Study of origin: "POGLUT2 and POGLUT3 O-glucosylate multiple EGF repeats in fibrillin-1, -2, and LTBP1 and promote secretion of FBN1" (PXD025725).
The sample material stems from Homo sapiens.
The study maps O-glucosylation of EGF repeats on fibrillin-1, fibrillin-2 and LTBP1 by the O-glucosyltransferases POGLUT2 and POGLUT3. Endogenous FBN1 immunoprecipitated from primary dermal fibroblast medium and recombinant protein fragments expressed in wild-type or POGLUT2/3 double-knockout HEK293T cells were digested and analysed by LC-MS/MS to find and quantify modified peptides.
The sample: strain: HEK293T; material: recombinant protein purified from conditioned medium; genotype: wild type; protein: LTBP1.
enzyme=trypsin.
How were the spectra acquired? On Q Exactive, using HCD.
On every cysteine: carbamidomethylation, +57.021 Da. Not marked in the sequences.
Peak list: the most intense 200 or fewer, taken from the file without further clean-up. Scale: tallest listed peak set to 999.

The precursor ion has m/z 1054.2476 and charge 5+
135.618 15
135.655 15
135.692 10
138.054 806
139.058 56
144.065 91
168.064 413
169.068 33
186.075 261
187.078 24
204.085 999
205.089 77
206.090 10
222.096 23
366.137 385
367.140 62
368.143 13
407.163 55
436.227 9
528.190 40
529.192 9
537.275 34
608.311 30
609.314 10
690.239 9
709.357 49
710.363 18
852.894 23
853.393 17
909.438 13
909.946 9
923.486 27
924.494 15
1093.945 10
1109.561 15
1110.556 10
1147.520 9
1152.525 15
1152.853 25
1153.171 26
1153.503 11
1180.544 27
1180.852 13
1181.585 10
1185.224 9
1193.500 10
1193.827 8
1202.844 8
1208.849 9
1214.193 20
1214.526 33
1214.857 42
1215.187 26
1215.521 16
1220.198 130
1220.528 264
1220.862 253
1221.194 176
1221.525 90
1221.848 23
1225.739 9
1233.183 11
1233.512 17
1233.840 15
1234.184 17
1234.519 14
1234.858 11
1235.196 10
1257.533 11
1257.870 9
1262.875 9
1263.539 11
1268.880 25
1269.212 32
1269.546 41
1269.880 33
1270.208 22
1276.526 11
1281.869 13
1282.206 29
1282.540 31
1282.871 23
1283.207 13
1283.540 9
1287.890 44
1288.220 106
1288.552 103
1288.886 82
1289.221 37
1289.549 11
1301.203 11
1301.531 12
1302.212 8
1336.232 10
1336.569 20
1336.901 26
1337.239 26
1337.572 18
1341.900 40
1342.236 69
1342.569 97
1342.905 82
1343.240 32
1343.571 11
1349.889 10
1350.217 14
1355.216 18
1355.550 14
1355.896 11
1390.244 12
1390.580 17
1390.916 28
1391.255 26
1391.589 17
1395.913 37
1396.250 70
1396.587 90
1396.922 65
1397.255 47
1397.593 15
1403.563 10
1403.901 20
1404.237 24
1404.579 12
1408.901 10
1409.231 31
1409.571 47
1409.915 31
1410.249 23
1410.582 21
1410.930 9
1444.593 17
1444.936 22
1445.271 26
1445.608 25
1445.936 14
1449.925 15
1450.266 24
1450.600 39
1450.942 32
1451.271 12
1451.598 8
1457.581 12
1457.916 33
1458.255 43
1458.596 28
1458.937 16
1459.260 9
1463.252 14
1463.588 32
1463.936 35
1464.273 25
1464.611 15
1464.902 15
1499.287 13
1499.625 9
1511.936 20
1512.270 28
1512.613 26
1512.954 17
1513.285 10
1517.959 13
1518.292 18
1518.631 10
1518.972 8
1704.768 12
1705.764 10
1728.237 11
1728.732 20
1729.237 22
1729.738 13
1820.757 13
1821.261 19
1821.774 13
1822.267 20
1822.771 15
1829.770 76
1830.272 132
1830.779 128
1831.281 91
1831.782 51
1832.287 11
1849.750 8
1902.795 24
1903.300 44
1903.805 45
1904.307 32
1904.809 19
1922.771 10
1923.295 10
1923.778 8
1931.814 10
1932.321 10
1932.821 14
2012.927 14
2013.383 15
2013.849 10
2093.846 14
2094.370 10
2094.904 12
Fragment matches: 537.275 (y4) | 608.311 (y5 +A) | 709.357 (y6 +T) | 923.486 (y8 +TL) | 1109.561 (y10 +AD) | 1704.768 (y16) | 852.894 (y16++) | 909.438 (y17++ +I) | 138.054 (ox HexNAc fragment) | 144.065 (ox HexNAc fragment) | 168.064 (ox HexNAc-2H2O) | 186.075 (ox HexNAc-H2O) | 204.085 (ox HexNAc) | 366.137 (ox HexHexNAc) | 528.190 (ox Hex2HexNAc) | 1152.525 (Y0+++) | 1220.198 (Y1+++) | 1287.890 (Y2+++) | 139.058 (ox HexNAc fragment isotope) | 169.068 (ox HexNAc-2H2O isotope) | 187.078 (ox HexNAc-H2O isotope) | 205.089 (ox HexNAc isotope) | 206.090 (ox HexNAc 2nd isotope) | 367.140 (ox HexHexNAc isotope) | 368.143 (ox HexHexNAc 2nd isotope) | 529.192 (ox Hex2HexNAc isotope) | 609.314 (y5 isotope) | 710.363 (y6 isotope) | 853.393 (y16++ isotope) | 909.946 (y17++ isotope) | 924.494 (y8 isotope) | 1110.556 (y10 isotope) | 1152.853 (Y0+++ isotope) | 1220.528 (Y1+++ isotope) | 1220.862 (Y1+++ 2nd isotope) | 1221.194 (Y1+++ 3rd isotope) | 1288.220 (Y2+++ isotope) | 1288.552 (Y2+++ 2nd isotope) | 1288.886 (Y2+++ 3rd isotope) | 1705.764 (y16 isotope)
Rank 1: GSCQNSCEKGNTTTLISENGHAADTLTATNFR with an N-glycan of about 1810 Da, composition not settled, taking the precursor as the M+2 isotope peak
How sure: probable
Other possibilities: -
Observed mass: 5266.202 Da